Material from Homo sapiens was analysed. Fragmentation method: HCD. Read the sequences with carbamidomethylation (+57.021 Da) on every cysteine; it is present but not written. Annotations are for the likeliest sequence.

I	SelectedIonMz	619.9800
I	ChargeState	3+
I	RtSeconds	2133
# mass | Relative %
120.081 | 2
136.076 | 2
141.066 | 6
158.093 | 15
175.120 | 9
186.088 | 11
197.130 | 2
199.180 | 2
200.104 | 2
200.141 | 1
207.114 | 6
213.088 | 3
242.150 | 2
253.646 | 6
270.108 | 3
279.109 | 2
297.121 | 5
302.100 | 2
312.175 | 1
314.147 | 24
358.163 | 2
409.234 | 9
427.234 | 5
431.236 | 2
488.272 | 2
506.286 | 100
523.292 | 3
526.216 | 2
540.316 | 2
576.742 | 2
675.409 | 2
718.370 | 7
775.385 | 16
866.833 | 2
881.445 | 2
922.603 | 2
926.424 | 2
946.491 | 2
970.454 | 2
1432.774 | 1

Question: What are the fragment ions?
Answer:
* 175.12 = y1 +R
* 409.23 = y3 +PH
* 506.29 = y4 +P
* 253.65 = y4++
* 718.37 = y6 +PD
* 775.39 = y7 +G
* 186.09 = b2 +NA
* 314.15 = b3 +Q
* 427.23 = b4 +L
* 540.32 = b5 +L
* 970.45 = b9
* 488.27 = y4-H2O
* 297.12 = b3-NH3
* 523.29 = b5-NH3
* 158.09 = a2
* 200.10 = internal AQ
* 213.09 = internal PD
* 242.15 = internal QL
* 270.11 = internal GPD
* 302.10 = internal DEG
* 358.16 = internal LED

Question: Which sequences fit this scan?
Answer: NAQLLEDEGLGPDPPHR, 0.90

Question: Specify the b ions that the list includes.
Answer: b2, b3, b4, b5 and b9.